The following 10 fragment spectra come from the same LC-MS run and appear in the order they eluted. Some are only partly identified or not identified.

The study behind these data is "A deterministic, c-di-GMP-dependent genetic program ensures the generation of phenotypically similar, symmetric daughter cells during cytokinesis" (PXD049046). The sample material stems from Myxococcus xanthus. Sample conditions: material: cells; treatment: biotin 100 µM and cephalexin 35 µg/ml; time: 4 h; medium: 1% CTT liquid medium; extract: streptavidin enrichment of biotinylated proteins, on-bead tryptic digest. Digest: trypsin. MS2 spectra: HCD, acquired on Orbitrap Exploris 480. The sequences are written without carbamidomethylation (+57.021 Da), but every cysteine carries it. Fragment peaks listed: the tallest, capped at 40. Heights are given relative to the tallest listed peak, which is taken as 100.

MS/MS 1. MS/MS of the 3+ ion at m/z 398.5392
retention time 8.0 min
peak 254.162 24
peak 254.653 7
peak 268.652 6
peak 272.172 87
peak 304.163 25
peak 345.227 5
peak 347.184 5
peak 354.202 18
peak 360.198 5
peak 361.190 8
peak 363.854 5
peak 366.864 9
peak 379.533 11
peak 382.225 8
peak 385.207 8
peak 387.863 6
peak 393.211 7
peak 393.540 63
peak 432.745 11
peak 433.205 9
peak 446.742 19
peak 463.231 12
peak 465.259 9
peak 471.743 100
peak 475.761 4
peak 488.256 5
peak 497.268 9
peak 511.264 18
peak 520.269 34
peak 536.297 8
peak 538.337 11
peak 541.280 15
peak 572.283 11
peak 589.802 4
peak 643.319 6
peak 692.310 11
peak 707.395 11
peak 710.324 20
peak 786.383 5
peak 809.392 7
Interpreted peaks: 268.652 y5-17(2+), 345.227 y3, 354.202 y7(2+), 465.259 y4-17, 475.761 y9(2+), 536.297 y5-17, 707.395 y7
Best candidate: NEDKPGAHVAR
Probability correct: 40%

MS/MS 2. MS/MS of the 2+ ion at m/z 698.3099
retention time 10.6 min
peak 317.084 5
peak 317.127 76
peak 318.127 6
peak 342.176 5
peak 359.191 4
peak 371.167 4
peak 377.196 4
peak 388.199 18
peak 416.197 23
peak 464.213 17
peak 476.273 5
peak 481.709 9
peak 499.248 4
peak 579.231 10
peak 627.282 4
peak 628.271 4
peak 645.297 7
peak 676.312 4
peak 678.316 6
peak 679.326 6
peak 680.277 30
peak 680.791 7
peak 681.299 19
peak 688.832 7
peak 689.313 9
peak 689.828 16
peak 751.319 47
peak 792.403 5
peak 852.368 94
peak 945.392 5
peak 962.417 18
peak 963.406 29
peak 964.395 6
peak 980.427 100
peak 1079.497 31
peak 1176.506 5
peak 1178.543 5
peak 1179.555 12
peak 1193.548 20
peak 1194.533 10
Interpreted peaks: 416.197 b3-17, 689.313 p-18(2+), 945.392 y8-18, 963.406 y8, 964.395 b8
Best candidate: FERTDAEDEQR
Probability correct: 60%

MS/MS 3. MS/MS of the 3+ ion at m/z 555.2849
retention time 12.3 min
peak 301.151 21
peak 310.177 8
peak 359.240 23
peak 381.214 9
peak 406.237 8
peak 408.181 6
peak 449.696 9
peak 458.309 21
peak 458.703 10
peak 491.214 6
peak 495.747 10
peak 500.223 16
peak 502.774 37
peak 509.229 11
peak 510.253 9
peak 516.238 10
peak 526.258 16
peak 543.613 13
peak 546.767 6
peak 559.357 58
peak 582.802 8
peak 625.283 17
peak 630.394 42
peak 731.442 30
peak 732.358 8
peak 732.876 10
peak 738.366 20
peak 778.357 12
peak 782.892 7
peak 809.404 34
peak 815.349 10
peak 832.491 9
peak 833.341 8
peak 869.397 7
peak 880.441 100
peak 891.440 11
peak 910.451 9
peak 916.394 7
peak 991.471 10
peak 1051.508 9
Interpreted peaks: none
Best candidate: no reliable match
Seems to contain ions of: TQAAIDEAYK, 2+, precursor 555.28. Ions: 301.151 b3, 310.177 y2, 381.214 y3, 510.253 y4, 625.283 y5, 738.366 y6, 809.404 y7, 880.441 y8

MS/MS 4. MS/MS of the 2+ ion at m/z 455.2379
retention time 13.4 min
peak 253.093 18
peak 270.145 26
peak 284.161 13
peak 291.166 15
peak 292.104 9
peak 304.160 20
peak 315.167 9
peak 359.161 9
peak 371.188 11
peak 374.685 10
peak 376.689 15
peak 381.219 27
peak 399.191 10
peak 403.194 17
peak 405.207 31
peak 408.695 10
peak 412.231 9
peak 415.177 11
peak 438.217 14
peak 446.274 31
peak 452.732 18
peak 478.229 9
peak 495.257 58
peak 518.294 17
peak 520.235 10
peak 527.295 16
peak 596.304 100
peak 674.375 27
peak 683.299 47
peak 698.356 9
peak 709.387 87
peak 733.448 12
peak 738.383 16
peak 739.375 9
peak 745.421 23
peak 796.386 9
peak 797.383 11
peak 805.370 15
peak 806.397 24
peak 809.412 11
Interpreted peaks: 304.160 y2, 520.235 y4, 683.299 y5, 796.386 y6
Best candidate: LLYTDER
Probability correct: 85%
Theoretical neutral mass: 908.4603 Da
Apparently also in the isolation window: SNLTNFSK, 2+, precursor 455.73. Ions: 315.167 b3, 495.257 y4, 596.304 y5, 709.387 y6

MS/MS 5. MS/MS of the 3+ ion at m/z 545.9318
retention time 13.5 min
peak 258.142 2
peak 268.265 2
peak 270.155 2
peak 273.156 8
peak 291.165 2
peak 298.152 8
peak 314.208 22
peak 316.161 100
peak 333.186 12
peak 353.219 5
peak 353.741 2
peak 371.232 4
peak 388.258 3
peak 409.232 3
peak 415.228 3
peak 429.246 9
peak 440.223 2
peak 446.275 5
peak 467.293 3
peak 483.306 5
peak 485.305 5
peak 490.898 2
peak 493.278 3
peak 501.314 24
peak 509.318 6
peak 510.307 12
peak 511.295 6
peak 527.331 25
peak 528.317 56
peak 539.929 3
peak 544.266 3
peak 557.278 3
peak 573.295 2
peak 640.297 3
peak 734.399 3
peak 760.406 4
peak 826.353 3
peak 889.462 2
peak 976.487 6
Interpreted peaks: none
Best candidate: unassigned

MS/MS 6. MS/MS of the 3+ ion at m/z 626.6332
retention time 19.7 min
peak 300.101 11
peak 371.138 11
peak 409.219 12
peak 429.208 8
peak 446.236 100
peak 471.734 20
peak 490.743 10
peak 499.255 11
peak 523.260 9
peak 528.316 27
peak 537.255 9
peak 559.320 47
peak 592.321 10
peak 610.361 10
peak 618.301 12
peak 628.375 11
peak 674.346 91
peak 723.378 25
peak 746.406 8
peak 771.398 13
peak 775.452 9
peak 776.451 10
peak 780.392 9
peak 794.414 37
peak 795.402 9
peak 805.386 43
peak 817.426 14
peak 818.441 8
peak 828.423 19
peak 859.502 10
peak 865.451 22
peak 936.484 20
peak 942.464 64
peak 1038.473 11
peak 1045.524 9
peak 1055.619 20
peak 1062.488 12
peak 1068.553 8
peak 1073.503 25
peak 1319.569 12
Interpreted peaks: none
Best candidate: unknown

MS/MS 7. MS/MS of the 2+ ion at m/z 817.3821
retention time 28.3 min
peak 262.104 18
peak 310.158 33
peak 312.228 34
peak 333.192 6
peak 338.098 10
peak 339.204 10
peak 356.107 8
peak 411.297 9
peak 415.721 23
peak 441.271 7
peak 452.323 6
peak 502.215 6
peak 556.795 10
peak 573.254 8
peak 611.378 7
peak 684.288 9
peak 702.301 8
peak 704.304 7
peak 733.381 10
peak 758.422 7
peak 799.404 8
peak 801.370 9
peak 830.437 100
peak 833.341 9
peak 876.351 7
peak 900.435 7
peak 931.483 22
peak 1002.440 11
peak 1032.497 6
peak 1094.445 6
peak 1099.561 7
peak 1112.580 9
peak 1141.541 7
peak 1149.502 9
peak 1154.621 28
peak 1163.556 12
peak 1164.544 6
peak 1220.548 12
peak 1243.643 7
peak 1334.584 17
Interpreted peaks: none
Best candidate: no peptide assigned
Seems to contain ions of: SGSNEFHGSVFANWTPGTLEGTR, 3+, precursor 817.72. Ions: 733.381 y7, 830.437 y8, 931.483 y9, 1149.502 b11, 1334.584 b13

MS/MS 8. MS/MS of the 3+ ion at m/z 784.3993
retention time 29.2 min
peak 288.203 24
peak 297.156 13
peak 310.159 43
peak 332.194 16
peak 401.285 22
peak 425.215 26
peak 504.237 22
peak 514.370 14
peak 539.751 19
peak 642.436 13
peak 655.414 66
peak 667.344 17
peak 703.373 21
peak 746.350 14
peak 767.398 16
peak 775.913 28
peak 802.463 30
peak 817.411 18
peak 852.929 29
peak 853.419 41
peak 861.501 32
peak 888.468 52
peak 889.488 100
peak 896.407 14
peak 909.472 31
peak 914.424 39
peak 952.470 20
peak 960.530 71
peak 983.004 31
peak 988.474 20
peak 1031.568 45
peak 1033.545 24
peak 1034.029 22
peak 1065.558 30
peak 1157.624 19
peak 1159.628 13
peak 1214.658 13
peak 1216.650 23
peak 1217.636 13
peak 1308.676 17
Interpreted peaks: none
Best candidate: unidentified

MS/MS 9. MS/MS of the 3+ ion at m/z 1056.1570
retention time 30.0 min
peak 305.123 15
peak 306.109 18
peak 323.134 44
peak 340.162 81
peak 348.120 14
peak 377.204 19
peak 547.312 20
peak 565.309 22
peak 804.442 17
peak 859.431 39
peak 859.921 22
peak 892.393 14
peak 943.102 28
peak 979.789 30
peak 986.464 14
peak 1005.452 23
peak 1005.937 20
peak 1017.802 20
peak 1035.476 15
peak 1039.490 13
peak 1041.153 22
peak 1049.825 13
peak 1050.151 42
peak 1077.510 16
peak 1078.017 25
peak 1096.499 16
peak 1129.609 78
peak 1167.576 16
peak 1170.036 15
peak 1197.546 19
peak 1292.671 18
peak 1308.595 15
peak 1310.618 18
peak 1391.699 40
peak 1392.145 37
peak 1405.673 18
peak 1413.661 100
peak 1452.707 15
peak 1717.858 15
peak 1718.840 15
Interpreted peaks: none
Best candidate: unknown

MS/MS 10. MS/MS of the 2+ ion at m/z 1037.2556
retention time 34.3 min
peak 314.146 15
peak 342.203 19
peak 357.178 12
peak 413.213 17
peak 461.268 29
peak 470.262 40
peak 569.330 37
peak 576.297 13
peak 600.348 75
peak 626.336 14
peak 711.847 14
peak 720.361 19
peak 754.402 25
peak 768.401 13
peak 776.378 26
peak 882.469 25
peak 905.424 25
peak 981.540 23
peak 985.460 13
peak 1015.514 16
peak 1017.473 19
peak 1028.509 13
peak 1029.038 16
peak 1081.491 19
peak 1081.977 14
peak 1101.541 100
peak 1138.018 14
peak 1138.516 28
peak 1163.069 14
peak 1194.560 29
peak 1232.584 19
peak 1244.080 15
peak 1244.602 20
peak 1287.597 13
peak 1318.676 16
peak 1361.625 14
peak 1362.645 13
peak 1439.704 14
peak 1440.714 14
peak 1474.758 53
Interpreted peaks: none
Best candidate: no peptide assigned